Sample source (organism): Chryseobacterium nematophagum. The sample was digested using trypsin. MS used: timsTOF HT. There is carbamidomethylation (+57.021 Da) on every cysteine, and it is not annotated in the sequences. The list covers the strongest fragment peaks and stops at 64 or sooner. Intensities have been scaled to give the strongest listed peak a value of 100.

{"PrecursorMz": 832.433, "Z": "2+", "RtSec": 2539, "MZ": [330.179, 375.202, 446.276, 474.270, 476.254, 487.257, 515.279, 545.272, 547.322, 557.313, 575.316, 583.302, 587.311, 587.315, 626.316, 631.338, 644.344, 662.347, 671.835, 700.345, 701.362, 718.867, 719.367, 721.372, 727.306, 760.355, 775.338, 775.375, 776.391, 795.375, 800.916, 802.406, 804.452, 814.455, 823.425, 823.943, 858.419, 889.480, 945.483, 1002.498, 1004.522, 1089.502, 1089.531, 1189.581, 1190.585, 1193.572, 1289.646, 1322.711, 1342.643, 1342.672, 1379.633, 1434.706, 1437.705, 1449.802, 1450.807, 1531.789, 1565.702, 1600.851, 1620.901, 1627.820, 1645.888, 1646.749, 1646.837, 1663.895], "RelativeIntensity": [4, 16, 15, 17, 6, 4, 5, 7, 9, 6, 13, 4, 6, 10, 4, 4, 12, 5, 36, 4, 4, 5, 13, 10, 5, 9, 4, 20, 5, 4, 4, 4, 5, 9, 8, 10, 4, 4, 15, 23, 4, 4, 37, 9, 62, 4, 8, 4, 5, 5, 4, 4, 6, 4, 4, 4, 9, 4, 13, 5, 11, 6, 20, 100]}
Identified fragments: 587.315 (y6) | 775.375 (y8) | 945.483 (y10) | 1002.498 (y11) | 1089.531 (y12) | 545.272 (y12++) | 1190.585 (y13) | 1289.646 (y14) | 718.867 (y15++) | 375.202 (b4) | 474.270 (b5) | 575.316 (b6) | 662.347 (b7) | 719.367 (b8) | 889.480 (b10) | 700.345 (y7-H2O) | 1531.789 (y16-H2O) | 557.313 (b6-H2O) | 644.344 (b7-H2O) | 701.362 (b8-H2O) | 814.455 (b9-H2O) | 446.276 (a5) | 547.322 (a6) | 823.425 (parent-H2O++)
Likeliest peptide: GGIFVTSGLGGMSGAQPK
Confidence: 90%
PTMs: none
Chemical formula: C72H118N20O23S
Explained intensity: 47%
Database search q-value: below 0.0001
Protein match: Urocanate hydratase (hutU, A0A3M7TKG7)
Position in protein: 238-255
Taxon: Chryseobacterium nematophagum
Observed mass: 1662.851 Da
Order taken from the database: G1-I3, L9-G10, G11-M12, S13-K18